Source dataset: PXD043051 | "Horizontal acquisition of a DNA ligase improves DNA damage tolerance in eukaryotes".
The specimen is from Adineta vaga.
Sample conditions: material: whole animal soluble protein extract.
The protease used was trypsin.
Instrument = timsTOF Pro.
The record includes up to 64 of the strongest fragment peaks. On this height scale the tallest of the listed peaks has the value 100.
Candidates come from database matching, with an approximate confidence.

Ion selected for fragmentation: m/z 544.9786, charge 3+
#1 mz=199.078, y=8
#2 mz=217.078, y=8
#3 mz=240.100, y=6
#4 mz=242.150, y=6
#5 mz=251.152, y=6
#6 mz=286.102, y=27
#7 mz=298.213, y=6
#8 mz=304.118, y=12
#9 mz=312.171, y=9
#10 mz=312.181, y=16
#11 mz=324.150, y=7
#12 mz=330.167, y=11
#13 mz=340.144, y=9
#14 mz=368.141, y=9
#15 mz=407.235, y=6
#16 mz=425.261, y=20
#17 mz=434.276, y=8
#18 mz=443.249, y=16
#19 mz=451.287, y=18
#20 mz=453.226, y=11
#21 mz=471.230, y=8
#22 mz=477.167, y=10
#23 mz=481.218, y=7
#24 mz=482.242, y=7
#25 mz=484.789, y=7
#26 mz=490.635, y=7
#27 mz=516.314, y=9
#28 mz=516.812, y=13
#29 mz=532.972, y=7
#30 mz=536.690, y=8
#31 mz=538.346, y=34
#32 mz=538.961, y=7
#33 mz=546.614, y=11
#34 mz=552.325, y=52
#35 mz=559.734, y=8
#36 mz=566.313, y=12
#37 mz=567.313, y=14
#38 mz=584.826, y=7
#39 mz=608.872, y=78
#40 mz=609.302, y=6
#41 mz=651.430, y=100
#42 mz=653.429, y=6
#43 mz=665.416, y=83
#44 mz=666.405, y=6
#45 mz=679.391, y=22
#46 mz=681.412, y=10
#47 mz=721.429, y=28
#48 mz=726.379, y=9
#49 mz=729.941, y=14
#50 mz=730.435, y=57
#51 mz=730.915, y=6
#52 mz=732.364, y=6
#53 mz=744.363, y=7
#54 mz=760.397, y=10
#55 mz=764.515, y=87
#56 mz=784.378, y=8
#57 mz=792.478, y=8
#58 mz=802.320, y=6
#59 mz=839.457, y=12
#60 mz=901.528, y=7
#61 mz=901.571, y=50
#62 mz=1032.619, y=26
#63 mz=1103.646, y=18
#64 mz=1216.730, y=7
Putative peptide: SSELLAMHLLLIHR [0.99]
PTMs: none; Molecular formula: C73H125N21O19S; Calculated mass: 1631.9181 Da; Error: -2.5 ppm; Matched intensity: 67%; Bonds covered: 11 of 13; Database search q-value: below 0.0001; Order not shown by the fragments: H13-R14
Explained peaks: 251.152 int HL, 286.102 b3-H2O, 298.213 int LLA, 304.118 b3, 312.181 y2, 330.167 int SEL, 340.144 int AMH, 425.261 y3, 443.249 int SELL, 451.287 y7(2+), 453.226 int LAMH, 516.812 y8(2+), 538.346 y4, 552.325 y9(2+), 608.872 y10(2+), 651.430 y5, 665.416 y11(2+), 721.429 y12-NH3(2+), 729.941 y12(2+), 732.364 b7, 764.515 y6, 901.571 y7, 1032.619 y8, 1103.646 y9, 1216.730 y10